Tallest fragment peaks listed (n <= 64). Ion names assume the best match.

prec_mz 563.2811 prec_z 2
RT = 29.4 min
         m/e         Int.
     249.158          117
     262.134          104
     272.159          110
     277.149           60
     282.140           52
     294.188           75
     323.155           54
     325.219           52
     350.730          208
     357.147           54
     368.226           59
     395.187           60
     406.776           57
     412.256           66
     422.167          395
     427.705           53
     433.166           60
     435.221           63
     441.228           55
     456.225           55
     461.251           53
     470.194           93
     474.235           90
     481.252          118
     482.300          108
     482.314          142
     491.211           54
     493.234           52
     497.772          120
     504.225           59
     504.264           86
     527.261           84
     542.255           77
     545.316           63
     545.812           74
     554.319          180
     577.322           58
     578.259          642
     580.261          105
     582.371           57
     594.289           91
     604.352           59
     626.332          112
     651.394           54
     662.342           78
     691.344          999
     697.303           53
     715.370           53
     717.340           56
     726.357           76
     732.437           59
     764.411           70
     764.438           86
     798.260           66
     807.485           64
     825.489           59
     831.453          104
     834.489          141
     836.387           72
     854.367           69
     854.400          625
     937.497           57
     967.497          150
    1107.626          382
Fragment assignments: 262.134 is y2, 422.167 is y3, 578.259 is y5, 691.344 is y6, 854.400 is y7, 427.705 is y7(2+), 967.497 is y8, 272.159 is b3, 435.221 is b4, 836.387 is y7-H2O
Interpretation: SALYLGVC[Carbamidomethyl]DK - almost certain
Elemental formula: C49H80N12O16S | Precursor mass error: -5.3 ppm | Matched intensity: 41% | Cleavages seen: 6 of 9 | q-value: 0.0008 | Protein match: Phosphogluconate dehydratase (edd, A0A0H3CB86) | Position in protein: 149-158

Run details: The sample material stems from Caulobacter vibrioides NA1000. The sample: strain: NA1000; medium: PYE. Proteins were subjected to digestion with trypsin. Analysis was carried out on timsTOF Pro.